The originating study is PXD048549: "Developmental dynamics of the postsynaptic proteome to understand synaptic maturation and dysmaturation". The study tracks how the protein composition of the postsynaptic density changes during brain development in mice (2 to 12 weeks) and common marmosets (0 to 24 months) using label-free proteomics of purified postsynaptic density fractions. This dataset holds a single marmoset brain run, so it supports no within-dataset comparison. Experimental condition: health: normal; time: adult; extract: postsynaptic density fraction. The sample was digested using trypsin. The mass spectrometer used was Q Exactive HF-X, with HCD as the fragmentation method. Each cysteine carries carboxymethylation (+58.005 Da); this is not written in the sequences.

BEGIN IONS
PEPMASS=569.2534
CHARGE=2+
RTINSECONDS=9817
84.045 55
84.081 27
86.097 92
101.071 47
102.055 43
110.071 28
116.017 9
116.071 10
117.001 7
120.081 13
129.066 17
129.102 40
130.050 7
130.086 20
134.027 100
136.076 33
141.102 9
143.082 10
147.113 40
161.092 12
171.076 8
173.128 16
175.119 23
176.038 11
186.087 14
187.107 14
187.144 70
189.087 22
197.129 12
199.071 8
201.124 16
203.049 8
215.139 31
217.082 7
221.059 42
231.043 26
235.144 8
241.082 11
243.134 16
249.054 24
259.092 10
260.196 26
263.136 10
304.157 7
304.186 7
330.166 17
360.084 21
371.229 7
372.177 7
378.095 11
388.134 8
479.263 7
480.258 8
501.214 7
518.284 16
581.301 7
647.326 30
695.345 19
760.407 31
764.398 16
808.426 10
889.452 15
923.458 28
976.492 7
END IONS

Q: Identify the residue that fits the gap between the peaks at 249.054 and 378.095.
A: Gap of 129.041 observed, consistent with residue mass 129.043 for glutamate (E).

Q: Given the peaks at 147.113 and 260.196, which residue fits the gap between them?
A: Peak-to-peak difference 113.083; matches leucine or isoleucine (L/I), residue mass 113.084.

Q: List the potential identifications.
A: CSELEEELK
Confidence: 99%

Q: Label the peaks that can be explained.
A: imm. E-H2O at 84.05, imm. K-NH3 at 84.08, imm. L/I at 86.10, imm. E at 102.06, y1-H2O+ at 129.10, y1-NH3+ at 130.09, a1+ at 134.03, y1+ at 147.11, a2+ at 221.06, b2-H2O+ at 231.04, b2+ at 249.05, y2+ at 260.20, int SEL at 330.17, b3-H2O+ at 360.08, y3-H2O+ at 371.23, int ELE at 372.18, b3+ at 378.10, int EEE at 388.13, y4+ at 518.28, y5+ at 647.33, y6+ at 760.41, y7+ at 889.45, y8+ at 976.49